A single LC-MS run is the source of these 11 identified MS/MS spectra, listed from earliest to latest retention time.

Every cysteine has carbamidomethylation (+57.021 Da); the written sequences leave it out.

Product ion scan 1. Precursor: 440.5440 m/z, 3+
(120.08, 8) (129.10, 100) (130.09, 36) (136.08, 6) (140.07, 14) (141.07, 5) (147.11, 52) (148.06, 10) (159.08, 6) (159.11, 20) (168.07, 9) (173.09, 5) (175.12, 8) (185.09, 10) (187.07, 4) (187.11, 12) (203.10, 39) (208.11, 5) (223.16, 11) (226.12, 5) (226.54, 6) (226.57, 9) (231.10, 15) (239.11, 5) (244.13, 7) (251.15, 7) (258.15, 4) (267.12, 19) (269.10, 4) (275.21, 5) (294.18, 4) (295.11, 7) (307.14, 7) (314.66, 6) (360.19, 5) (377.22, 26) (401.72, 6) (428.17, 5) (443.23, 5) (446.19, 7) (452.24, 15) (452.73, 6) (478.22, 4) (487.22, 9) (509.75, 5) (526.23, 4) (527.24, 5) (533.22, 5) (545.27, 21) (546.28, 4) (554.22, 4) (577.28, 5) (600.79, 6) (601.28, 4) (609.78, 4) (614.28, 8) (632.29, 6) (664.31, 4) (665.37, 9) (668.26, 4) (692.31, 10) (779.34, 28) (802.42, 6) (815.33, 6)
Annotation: y1-H2O at 129.10 | y1 at 147.11 | y1-NH3 at 130.09 | a2 at 223.16 | b8++ at 487.22 | b2 at 251.15 | y2-H2O at 258.15 | y6 at 664.31 | y9-H2O++ at 526.23 | b8-H2O++ at 478.22
Putative peptide: HIHMHTTDAEK [0.90]
PTMs: none | Cleavages seen: 4 of 10 | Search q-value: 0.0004 | Protein: Phosphate propanoyltransferase (Ferpe_1605, H9UDS1) | Location: 125-135 | Observed mass: 1318.610 Da

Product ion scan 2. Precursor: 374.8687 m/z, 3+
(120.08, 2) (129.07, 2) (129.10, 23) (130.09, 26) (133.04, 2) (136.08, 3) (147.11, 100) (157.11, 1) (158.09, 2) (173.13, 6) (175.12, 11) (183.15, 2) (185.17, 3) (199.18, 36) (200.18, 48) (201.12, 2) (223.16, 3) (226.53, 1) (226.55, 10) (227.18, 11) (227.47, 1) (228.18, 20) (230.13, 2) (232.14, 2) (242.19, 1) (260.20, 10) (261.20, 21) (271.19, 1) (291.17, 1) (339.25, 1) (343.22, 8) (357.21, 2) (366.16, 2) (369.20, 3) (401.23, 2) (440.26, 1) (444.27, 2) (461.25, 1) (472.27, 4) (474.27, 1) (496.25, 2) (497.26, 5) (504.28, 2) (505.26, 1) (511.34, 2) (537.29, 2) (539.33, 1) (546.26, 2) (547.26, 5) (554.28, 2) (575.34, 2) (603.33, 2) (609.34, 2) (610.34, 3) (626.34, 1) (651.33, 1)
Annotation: y1 at 175.12 | y4 at 497.26 | b4 at 472.27 | y3 at 369.20 | y5 at 554.28 | y1-NH3 at 158.09 | F immonium at 120.08 | b3 at 401.23 | a4 at 444.27 | y2 at 232.14 | y6 at 651.33 | y1-H2O at 157.11 | b6 at 626.34
Putative peptide: RPFAPGQHGR [0.90]
PTMs: none | Cleavages seen: 7 of 9 | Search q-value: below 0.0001 | Protein: Small ribosomal subunit protein uS4 (rpsD, H9UD70) | Location: 36-45 | Observed mass: 1121.584 Da

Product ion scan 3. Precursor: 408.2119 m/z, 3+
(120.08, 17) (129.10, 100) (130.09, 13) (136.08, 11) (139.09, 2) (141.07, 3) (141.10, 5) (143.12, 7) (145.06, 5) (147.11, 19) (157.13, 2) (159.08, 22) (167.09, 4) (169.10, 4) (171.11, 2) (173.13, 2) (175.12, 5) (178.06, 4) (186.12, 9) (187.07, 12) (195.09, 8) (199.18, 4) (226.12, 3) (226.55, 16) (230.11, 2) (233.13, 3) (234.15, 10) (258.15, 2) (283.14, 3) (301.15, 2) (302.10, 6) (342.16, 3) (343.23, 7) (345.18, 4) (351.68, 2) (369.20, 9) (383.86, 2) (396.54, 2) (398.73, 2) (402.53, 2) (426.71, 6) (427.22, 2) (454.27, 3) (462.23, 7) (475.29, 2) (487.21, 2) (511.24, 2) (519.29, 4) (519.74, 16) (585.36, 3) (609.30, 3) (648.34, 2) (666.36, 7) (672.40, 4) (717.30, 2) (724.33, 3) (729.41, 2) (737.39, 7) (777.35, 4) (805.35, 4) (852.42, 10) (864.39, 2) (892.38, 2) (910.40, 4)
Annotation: y1-H2O at 129.10 | y1 at 147.11 | F immonium at 120.08 | y1-NH3 at 130.09 | Y immonium at 136.08 | y2 at 234.15 | b2 at 195.09 | a2 at 167.09 | y3-NH3 at 345.18 | b3 at 342.16 | b4-H2O at 487.21 | y4 at 475.29 | p-NH3+++ at 402.53
Putative peptide: GHFYDKIQSK [0.98]
PTMs: none | Cleavages seen: 5 of 9 | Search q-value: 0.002 | Protein: UDP-N-acetylmuramyl pentapeptide phosphotransferase/UDP-N-acetylglucosamine-1-phosphate transferase (Ferpe_0249, H9UA52) | Location: 252-261 | Observed mass: 1221.614 Da

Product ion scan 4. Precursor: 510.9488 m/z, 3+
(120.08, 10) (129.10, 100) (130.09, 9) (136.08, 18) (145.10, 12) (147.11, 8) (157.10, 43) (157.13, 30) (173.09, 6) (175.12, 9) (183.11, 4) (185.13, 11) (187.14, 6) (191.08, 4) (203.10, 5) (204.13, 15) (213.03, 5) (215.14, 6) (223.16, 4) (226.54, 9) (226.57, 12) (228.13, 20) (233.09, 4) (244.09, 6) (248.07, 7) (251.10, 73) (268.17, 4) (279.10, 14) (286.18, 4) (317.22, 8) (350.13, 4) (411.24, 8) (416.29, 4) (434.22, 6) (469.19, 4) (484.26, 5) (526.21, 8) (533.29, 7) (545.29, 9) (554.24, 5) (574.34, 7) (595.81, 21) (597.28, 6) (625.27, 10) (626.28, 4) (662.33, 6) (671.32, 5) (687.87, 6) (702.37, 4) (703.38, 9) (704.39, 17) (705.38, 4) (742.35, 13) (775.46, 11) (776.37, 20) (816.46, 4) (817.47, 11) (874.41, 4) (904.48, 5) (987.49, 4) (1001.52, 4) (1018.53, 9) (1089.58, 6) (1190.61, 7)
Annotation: a2 at 129.10 | b2 at 157.10 | y11++ at 595.81 | b3 at 228.13 | y2 at 204.13 | y7 at 775.46 | y1-NH3 at 130.09 | y10++ at 545.29 | y9 at 1018.53 | y1 at 147.11 | y3 at 317.22 | y11 at 1190.61 | y13++ at 687.87 | y10 at 1089.58 | y8 at 904.48 | y9-NH3 at 1001.52 | int. AIT-H2O at 268.17 | int. AIT at 286.18 | y4 at 416.29
Putative peptide: GVAITANEACKVLGK [0.99]
PTMs: only the fixed ones | Cleavages seen: 11 of 14 | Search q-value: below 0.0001 | Protein: Glutamate dehydrogenase (Ferpe_1357, H9UD41) | Location: 201-215 | Observed mass: 1529.825 Da

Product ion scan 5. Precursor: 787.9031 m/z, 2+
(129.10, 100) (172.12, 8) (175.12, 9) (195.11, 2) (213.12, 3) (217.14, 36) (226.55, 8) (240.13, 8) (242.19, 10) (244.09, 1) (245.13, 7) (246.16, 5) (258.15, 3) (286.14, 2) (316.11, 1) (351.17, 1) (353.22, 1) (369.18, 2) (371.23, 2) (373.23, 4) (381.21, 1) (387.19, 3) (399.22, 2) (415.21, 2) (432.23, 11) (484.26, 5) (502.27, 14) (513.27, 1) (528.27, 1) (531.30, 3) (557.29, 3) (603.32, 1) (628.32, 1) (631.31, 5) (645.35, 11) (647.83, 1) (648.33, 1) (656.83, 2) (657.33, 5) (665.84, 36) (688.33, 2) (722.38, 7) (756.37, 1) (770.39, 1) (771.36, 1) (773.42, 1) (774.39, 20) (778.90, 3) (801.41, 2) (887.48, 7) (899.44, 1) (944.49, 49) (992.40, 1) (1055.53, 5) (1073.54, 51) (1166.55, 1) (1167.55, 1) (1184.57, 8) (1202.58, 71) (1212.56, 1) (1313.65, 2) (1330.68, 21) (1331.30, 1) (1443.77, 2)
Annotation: y10 at 1202.58 | y9 at 1073.54 | y8 at 944.49 | y11++ at 665.84 | a2 at 217.14 | y11 at 1330.68 | y6 at 774.39 | b4 at 502.27 | y3 at 432.23 | y5 at 645.35 | int. LK at 242.19 | y1 at 175.12 | y10-H2O at 1184.57 | int. KE-H2O at 240.13 | y7 at 887.48 | y12++ at 722.38 | b2 at 245.13 | b4-H2O at 484.26 | y11-NH3++ at 657.33 | y2 at 246.16 | b5 at 631.31 | y9-H2O at 1055.53 | b3 at 373.23 | int. KEE at 387.19 | y4 at 531.30 | p-H2O++ at 778.90 | int. KE at 258.15 | int. LKE at 371.23 | y12 at 1443.77 | y11-NH3 at 1313.65 | b6 at 688.33 | y11-H2O++ at 656.83 | int. KEE-H2O at 369.18 | y3-NH3 at 415.21 | y9-H2O++ at 528.27 | int. EEG at 316.11 | y6-H2O at 756.37 | a5 at 603.32 | y5-NH3 at 628.32 | int. LKE-H2O at 353.22 | int. EN at 244.09
Putative peptide: MLKEEGIENVWAR [0.99]
PTMs: none | Cleavages seen: 12 of 12 | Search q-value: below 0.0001 | Protein: Serine-pyruvate aminotransferase/archaeal aspartate aminotransferase (Ferpe_0342, H9UAE0) | Location: 252-264 | Observed mass: 1573.792 Da

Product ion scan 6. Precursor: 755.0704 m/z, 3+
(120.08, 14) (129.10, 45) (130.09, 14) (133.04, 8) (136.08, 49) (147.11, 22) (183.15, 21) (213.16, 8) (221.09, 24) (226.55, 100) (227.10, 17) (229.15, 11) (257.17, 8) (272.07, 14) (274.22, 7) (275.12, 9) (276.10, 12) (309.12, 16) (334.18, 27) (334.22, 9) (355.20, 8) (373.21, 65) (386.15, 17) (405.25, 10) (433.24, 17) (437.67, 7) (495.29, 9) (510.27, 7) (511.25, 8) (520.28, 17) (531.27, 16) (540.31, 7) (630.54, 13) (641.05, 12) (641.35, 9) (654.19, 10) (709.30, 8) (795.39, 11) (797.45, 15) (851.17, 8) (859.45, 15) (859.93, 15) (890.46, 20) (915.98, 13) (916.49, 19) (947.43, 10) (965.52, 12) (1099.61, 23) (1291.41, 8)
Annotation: y3 at 373.21 | Y immonium at 136.08 | y1-H2O at 129.10 | b3 at 334.18 | b2 at 221.09 | y1 at 147.11 | y8 at 890.46 | y4 at 520.28 | b4 at 433.24 | y15++ at 859.45 | y1-NH3 at 130.09 | F immonium at 120.08 | y16++ at 915.98 | y17++ at 965.52 | y14++ at 795.39 | a4 at 405.25 | y3-H2O at 355.20
Putative peptide: YGIVIKDEVNNKDAALFPEK [0.90]
PTMs: none | Cleavages seen: 9 of 19 | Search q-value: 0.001 | Protein: Glycosylase (Ferpe_1775, H9UE85) | Location: 124-143 | Observed mass: 2262.189 Da

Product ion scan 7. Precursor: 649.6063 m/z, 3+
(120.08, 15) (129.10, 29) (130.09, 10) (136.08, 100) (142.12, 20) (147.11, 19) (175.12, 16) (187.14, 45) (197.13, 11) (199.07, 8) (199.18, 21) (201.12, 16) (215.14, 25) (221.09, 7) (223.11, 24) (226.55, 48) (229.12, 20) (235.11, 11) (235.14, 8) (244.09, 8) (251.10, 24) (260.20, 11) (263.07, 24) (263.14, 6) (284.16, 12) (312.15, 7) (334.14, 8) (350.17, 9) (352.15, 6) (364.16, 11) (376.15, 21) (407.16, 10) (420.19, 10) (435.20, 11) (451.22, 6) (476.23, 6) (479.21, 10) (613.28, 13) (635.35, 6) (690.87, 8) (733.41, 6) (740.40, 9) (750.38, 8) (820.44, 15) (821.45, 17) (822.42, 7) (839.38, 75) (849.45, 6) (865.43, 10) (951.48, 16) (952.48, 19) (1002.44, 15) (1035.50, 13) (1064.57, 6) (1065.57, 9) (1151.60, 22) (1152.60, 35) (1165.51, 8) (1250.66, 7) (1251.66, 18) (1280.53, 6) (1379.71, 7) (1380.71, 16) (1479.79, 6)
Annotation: Y immonium at 136.08 | y6 at 839.38 | b2 at 263.07 | b3 at 376.15 | y1 at 175.12 | y7 at 1002.44 | y4 at 613.28 | int. PEH at 364.16 | int. YGAD at 407.16 | y6++ at 420.19 | int. GAD at 244.09 | y8 at 1165.51 | b2-CH4SO at 199.07 | b3-CH4SO at 312.15 | y3 at 476.23 | y9 at 1280.53
Putative peptide: M[+15.9949]DIYGADYYPEHWDR [0.99]
PTMs: oxidation on M1 | Cleavages seen: 9 of 14 | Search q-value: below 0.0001 | Protein: Beta-galactosidase (Ferpe_0848, H9UBS1) | Location: 1-15 | Observed mass: 1945.797 Da
Further peaks fit a co-eluting peptide: ITSYVEVSLMSSKEEIK (3+), giving y1 at 147.11 | b2 at 215.14 | y2 at 260.20 | y6 at 733.41 | y7 at 820.44 | y8 at 951.48 | y9 at 1064.57 | y10 at 1151.60 | y11 at 1250.66 | y12 at 1379.71

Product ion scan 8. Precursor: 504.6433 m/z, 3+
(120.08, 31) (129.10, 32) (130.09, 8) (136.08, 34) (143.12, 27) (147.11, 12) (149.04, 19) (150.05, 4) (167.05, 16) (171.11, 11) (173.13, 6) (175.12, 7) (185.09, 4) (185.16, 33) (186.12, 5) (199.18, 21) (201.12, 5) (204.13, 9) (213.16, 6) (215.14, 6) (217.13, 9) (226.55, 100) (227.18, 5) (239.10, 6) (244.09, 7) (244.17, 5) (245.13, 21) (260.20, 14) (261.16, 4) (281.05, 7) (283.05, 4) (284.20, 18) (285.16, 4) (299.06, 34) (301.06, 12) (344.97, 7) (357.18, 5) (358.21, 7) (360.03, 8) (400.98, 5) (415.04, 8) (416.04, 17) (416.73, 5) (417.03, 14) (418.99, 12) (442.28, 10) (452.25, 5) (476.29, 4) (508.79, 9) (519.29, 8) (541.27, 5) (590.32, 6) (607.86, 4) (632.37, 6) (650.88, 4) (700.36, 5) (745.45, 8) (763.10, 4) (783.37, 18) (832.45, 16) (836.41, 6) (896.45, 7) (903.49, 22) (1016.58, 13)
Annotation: a2 at 185.16 | y1-H2O at 129.10 | y10 at 903.49 | y9 at 832.45 | y11 at 1016.58 | y1 at 147.11 | y11++ at 508.79 | y2 at 204.13 | y1-NH3 at 130.09 | y6 at 590.32 | b2 at 213.16 | y10++ at 452.25 | y9++ at 416.73 | y2-H2O at 186.12
Putative peptide: VLGLILAGGKSDALGK [0.90]
PTMs: none | Cleavages seen: 7 of 15 | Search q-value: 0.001 | Protein: Glucose-1-phosphate adenylyltransferase, GlgD subunit (Ferpe_0064, H9U9N3) | Location: 3-18 | Observed mass: 1510.908 Da

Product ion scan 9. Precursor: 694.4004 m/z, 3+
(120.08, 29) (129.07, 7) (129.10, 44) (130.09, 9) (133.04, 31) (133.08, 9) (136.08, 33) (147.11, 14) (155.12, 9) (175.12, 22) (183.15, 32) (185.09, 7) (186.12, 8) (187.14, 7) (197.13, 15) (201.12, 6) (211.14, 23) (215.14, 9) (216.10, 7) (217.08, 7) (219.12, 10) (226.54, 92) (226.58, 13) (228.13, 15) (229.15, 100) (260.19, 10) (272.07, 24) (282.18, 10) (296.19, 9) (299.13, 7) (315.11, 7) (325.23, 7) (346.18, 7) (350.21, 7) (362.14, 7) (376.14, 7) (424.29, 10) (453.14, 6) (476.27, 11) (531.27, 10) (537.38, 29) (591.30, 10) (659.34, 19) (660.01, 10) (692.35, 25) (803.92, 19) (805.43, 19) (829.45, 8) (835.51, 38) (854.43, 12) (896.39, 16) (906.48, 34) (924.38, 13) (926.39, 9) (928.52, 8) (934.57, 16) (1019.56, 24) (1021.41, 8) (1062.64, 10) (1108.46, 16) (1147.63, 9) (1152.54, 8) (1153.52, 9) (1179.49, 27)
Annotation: y1-H2O at 129.10 | b8 at 835.51 | y8 at 906.48 | b5 at 537.38 | y6 at 692.35 | y9 at 1019.56 | y7 at 805.43 | b9 at 934.57 | y1 at 147.11 | y4 at 476.27 | b10 at 1062.64 | b4 at 424.29 | y2 at 260.19 | y5 at 591.30 | int. PVV at 296.19 | y10 at 1147.63 | y1-NH3 at 130.09 | y15++ at 829.45 | y17++ at 928.52 | int. PSN at 299.13 | b3 at 325.23
Putative peptide: KPVVLPSNVQLTITDSEIK [0.99]
PTMs: none | Cleavages seen: 14 of 18 | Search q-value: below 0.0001 | Protein: Large ribosomal subunit protein uL6 (rplF, H9UD82) | Location: 7-25 | Observed mass: 2080.179 Da

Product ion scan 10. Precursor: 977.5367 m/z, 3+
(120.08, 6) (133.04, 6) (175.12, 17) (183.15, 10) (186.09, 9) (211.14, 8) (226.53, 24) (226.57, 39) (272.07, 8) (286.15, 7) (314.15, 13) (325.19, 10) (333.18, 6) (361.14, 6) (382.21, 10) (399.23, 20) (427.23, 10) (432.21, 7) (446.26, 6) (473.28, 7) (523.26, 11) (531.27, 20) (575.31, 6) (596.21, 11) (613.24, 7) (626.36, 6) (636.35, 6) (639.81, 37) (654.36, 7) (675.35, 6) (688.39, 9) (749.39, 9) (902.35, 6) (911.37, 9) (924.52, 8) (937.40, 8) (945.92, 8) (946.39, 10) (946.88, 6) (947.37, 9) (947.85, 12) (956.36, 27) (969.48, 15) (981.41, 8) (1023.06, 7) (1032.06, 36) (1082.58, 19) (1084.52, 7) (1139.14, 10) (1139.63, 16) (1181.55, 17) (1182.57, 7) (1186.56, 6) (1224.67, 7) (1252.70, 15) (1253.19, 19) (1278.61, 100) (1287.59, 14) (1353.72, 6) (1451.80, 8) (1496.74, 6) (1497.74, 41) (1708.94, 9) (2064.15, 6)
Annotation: y20++ at 1032.06 | a6 at 399.23 | y21++ at 1082.58 | y25++ at 1252.70 | b5 at 314.15 | b8-H2O at 523.26 | y22++ at 1139.14 | b6 at 427.23 | y16 at 1708.94 | y6 at 688.39 | b3 at 186.09 | y8 at 924.52 | y13 at 1451.80 | a5 at 286.15 | b9 at 654.36 | y20-H2O++ at 1023.06 | b9-H2O at 636.35 | y3 at 333.18 | a9 at 626.36 | y5 at 575.31 | y4 at 446.26
Putative peptide: AGGAGLGGILTPTGVGTVVENGKHVIEIEGK [0.90]
PTMs: none | Cleavages seen: 13 of 30 | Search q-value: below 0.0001 | Protein: 3-oxoacid CoA-transferase, A subunit (Ferpe_0536, H9UAY1) | Location: 107-137 | Observed mass: 2929.588 Da
Further peaks fit a co-eluting peptide: WDGNGM[+15.9949]PPDFFSDINAR (2+), giving y1 at 175.12 | y4 at 473.28 | y6 at 675.35 | y8 at 969.48 | y11 at 1278.61

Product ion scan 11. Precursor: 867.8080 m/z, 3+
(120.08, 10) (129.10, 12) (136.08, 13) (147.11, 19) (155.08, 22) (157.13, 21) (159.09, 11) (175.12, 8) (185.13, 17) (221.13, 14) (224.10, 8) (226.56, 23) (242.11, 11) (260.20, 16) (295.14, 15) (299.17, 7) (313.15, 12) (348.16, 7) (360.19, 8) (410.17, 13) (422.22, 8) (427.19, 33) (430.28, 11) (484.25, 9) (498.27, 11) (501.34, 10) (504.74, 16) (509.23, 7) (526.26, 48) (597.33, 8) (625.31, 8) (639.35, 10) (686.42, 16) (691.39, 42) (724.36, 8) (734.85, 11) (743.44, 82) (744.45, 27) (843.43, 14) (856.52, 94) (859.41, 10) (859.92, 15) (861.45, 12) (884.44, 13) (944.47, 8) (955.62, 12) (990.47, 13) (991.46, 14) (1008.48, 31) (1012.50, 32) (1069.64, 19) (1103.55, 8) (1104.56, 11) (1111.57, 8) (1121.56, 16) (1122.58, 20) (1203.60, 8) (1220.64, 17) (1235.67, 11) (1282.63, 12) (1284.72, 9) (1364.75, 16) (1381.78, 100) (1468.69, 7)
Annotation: y15 at 1381.78 | y9 at 856.52 | y8 at 743.44 | int. PGSANV at 526.26 | y15++ at 691.39 | int. PGSAN at 427.19 | b10 at 1008.48 | int. PG at 155.08 | a2 at 157.13 | y1 at 147.11 | y11 at 1069.64 | b12 at 1220.64 | b2 at 185.13 | y2 at 260.20 | b11 at 1121.56 | y7 at 686.42 | y15-NH3 at 1364.75 | b10-NH3 at 991.46 | b9-H2O at 843.43 | b10-H2O at 990.47 | y1-H2O at 129.10 | b9 at 861.45 | int. PGSA at 313.15 | int. PGS at 242.11 | F immonium at 120.08 | y5 at 501.34 | y14 at 1284.72 | b12-NH3 at 1203.60 | int. VM[+15.9949]I at 360.19 | b11-H2O at 1103.55 | int. PGS-H2O at 224.10 | b3 at 299.17 | int. TVM[+15.9949] at 348.16
Putative peptide: ALNGGFTTVM[+15.9949]IVPGSANVIGGQGAIIK [0.99]
PTMs: oxidation on M10 | Cleavages seen: 14 of 26 | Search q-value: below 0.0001 | Protein: Amidohydrolase, imidazolonepropionase (Ferpe_0662, H9UB97) | Location: 104-130 | Observed mass: 2600.402 Da

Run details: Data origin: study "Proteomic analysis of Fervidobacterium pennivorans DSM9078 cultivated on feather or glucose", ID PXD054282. The sample was obtained from Fervidobacterium pennivorans DSM 9078. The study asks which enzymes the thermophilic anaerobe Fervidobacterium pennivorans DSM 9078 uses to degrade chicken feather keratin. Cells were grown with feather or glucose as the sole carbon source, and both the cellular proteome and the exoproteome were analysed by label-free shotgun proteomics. Experimental condition: strain: DSM 9078; genome: CP003260. Protease: trypsin. The data come from Orbitrap Exploris 480.